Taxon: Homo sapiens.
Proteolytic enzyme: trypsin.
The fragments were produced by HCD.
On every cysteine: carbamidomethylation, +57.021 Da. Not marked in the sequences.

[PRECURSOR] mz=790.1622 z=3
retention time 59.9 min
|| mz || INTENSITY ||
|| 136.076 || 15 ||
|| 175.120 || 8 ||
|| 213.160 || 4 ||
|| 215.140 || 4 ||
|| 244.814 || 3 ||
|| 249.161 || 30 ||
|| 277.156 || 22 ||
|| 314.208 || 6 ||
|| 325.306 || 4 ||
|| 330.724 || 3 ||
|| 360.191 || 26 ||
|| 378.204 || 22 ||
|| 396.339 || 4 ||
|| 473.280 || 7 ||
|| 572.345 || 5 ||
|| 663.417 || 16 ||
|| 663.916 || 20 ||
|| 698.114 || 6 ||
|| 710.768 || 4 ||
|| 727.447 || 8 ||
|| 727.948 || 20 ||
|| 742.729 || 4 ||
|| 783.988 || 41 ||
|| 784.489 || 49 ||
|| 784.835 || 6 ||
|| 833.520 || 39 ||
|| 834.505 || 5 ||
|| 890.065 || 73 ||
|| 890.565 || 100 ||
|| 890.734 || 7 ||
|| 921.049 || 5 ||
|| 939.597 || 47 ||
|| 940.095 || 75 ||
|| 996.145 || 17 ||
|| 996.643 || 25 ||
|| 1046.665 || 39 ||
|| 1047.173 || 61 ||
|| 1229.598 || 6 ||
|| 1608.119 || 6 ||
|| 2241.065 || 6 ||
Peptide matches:
1. LYTLVLVLQPQRVLLGMKKR (0.90)
Explained intensity: 90%
Backbone bonds with an ion: 9 of 19
Source protein: Oxidized purine nucleoside triphosphate hydrolase (NUDT1, P36639)
Measured neutral mass: 2367.465 Da
Stretches of unproven order: L1-Y2, P10-K19
Identified fragments:
y15²⁺+i 890.565
y16²⁺+i 940.095
y15²⁺ 890.065
y18²⁺+i 1047.173
precursor-NH3³⁺ 784.489
y16²⁺ 939.597
y13²⁺ 783.988
y14²⁺ 833.520
y18²⁺ 1046.665
a2 249.161
b3-H2O 360.191
y17²⁺+i 996.643
b3 378.204
b2 277.156
y11²⁺+i 663.916
y17²⁺ 996.145
y11²⁺ 663.417
imm(Y) 136.076
y1 175.120
y12²⁺ 727.447
b4-H2O 473.280
y18³⁺ 698.114
internal-TLV 314.208
b5-H2O 572.345
internal-LV 213.160
internal-TL 215.140